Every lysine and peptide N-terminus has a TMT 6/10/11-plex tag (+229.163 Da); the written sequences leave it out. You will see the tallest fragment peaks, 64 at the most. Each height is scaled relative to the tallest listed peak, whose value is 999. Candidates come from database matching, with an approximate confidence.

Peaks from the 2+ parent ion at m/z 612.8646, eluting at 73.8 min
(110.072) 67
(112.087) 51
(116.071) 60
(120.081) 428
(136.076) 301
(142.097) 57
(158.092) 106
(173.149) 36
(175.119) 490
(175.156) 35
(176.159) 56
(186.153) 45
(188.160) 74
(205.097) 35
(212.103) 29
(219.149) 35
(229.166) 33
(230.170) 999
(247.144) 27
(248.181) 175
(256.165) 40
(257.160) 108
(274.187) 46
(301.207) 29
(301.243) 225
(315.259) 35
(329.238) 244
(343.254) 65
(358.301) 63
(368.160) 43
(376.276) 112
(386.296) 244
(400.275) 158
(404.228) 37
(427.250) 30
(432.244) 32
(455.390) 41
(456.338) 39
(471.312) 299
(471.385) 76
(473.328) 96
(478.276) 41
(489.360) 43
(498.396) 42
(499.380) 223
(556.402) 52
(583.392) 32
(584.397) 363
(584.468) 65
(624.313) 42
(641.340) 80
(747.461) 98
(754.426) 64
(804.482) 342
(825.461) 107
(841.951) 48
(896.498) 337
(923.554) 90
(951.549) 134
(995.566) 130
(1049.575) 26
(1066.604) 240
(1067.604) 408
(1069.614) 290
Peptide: VAALYGFVR, 0.99
Monoisotopic mass: 1223.7229 Da | Precursor error: -6.8 ppm | Explained intensity: 64% | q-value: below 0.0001 | Neutral mass: 1223.715 Da
Fragment ions:
m/z 112.087: immonium R-NH3
m/z 120.081: immonium F
m/z 136.076: immonium Y
m/z 158.092: y1-NH3
m/z 175.119: y1
m/z 205.097: int GF
m/z 219.149: int FV-CO
m/z 230.170: intact tag
m/z 247.144: int FV
m/z 256.165: int AAL
m/z 257.160: y2-NH3
m/z 274.187: y2
m/z 301.243: a1
m/z 329.238: b1
m/z 368.160: int YGF
m/z 400.275: b2
m/z 404.228: y3-NH3
m/z 471.312: b3
m/z 478.276: y4
m/z 556.402: a4
m/z 584.397: b4
m/z 624.313: y5-NH3
m/z 641.340: y5
m/z 747.461: b5
m/z 754.426: y6
m/z 804.482: b6
m/z 825.461: y7
m/z 896.498: y8
m/z 923.554: a7
m/z 951.549: b7

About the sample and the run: Species: Equus caballus. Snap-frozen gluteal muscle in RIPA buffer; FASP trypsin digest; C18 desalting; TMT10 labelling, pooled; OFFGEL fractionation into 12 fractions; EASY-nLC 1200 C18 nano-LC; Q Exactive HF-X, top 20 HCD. Experimental condition: strain: Warmblood; material: gluteus medius muscle; mixed groups: myofibrillar myopathy and control horses in one TMT10 set; extract: RIPA buffer protein extract, tryptic peptides. Peptides were generated by digestion with trypsin.